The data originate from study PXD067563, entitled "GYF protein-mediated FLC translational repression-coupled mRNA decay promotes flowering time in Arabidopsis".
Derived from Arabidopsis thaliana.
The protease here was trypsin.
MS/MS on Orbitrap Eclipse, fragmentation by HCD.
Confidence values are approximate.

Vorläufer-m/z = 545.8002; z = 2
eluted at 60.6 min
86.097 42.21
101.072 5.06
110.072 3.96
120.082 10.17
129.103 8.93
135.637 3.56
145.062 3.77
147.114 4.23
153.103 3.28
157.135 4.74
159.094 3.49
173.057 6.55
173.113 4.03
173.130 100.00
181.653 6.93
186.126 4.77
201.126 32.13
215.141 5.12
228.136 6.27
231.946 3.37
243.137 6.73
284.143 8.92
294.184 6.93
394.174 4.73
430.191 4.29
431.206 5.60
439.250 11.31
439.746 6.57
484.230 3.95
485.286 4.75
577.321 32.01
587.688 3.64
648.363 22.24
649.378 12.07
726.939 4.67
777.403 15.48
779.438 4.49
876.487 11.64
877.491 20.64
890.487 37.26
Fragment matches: [(173.130, "a2"), (86.097, "L/I immonium"), (890.487, "y7"), (201.126, "b2"), (577.321, "y4"), (648.363, "y5"), (777.403, "y6"), (120.082, "F immonium"), (129.103, "y1-H2O"), (284.143, "int(PW)"), (294.184, "y2"), (243.137, "int(LE)"), (215.141, "int(LE-CO)"), (147.114, "y1"), (159.094, "W immonium")]
Interpretation: TVLEAPWFK [0.99]
PTMs: none | Theoretical neutral mass: 1089.5859 Da | Precursor mass error: -0.0 ppm | Matched intensity: 68% | Precursor neutral mass: 1089.586 Da | Order not fixed by the main ion series: T1-V2, P6-W7